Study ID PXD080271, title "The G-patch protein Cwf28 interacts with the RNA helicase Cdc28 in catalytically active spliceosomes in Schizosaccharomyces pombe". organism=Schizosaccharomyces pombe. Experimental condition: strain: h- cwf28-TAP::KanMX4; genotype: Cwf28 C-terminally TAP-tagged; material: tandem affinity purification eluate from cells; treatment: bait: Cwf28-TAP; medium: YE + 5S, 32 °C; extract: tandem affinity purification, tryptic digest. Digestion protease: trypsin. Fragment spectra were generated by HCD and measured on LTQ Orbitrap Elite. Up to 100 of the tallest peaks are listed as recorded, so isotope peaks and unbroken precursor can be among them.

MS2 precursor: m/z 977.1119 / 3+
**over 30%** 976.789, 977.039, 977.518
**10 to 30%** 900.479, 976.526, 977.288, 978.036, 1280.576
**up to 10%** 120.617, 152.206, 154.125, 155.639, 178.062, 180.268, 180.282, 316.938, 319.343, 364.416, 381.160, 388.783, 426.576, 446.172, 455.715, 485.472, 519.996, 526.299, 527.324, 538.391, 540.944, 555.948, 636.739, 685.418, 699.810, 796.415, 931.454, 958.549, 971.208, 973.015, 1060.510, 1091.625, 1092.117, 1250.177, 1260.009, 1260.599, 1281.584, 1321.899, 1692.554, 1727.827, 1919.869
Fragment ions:
900.48: y8
1060.51: y9
1280.58: y11
796.42: b8
1281.58: y11 13C
Match: VSPELGNVC[Carbamidomethyl]FASC[Carbamidomethyl]DLGYC[Carbamidomethyl]FTLSSFAK
Posterior probability: 0.60
Measured neutral mass: 2928.314 Da